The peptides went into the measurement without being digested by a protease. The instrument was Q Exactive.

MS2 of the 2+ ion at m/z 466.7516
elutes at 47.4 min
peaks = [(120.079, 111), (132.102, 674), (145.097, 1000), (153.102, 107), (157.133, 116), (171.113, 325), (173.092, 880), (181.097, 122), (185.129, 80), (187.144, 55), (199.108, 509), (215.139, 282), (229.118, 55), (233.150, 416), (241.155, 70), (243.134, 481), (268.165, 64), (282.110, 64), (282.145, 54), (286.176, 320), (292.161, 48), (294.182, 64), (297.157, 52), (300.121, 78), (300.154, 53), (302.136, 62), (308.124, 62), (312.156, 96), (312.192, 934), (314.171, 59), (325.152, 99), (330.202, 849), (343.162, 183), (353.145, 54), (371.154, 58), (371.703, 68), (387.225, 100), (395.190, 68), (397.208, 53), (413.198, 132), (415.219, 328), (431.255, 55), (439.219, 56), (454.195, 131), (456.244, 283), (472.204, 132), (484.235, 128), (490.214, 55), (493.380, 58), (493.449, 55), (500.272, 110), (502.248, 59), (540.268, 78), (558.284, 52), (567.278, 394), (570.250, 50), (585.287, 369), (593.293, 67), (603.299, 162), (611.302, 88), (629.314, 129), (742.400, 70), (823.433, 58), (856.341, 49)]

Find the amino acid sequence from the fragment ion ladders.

Neutral precursor mass: 931.489 Da, from m/z 466.7516 at charge 2+.

Stepping through the y ions from the C-terminus, beginning from water plus a proton (19.018):
y1 132.102: +113.084 = L/I
y2 233.150: +101.048 = T
y3 330.202: +97.052 = P
Beyond the last y ion, up to the whole peptide (MH+): 602.29 = a gap, left open

For the b series, read from the N-terminus and start from a proton (1.007):
b2 173.092: +172.085 = a mass that would fit A + T
b3 286.176: +113.084 = L/I
b4 415.219: +129.043 = E
b5 502.248: +87.029 = S
b6 603.299: +101.051 = T
MH+ minus water minus the last b ion: 311.19 = a gap, left open

Sequence with mass gaps: <gap 172.085>LESTPTL. L is written for L/I.

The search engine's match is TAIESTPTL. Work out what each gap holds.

- TA: calculated 172.085, observed 172.085
Total: 931.486 Da calculated, 931.489 Da from the precursor.

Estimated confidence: 0.99
Peak annotations: {"132.102": "y1", "145.097": "a2", "157.133": "int. AI-CO", "171.113": "int. TP-CO", "173.092": "b2", "181.097": "int. TP-H2O", "185.129": "int. AI", "199.108": "int. TP", "215.139": "y2-H2O", "233.150": "y2", "243.134": "int. IE", "268.165": "b3-H2O", "282.145": "int. TPT-H2O", "286.176": "b3", "300.154": "int. TPT", "312.192": "y3-H2O", "314.171": "int. AIE", "330.202": "y3", "387.225": "a4", "397.208": "b4-H2O", "415.219": "b4", "484.235": "b5-H2O", "500.272": "y5-H2O", "502.248": "b5", "585.287": "b6-H2O", "603.299": "b6", "629.314": "y6-H2O", "742.400": "y7-H2O"}